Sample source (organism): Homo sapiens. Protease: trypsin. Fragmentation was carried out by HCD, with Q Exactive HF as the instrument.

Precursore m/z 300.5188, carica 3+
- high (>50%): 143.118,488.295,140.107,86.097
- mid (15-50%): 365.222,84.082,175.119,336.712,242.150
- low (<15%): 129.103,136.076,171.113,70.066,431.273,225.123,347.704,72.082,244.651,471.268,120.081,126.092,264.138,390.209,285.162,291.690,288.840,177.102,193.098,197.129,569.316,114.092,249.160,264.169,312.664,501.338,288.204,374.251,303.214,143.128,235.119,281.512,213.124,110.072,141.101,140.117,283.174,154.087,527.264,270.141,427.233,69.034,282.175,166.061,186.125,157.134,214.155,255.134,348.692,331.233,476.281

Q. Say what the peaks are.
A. 143.118 a2+, 488.295 y5+, 86.097 L/I immonium, 365.222 y7++, 84.082 K-NH3 immonium, 175.119 y1+, 336.712 y6++, 242.150 internal GK(+56.03), 171.113 b2+, 431.273 y4+, 244.651 y5++, 471.268 y5-NH3+, 374.251 y3+, 303.214 y2+, 281.512 y8+++, 214.155 internal GK(+56.03)-CO

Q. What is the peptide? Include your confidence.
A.
#1 GLGK(+56.03)GGAKR	0.90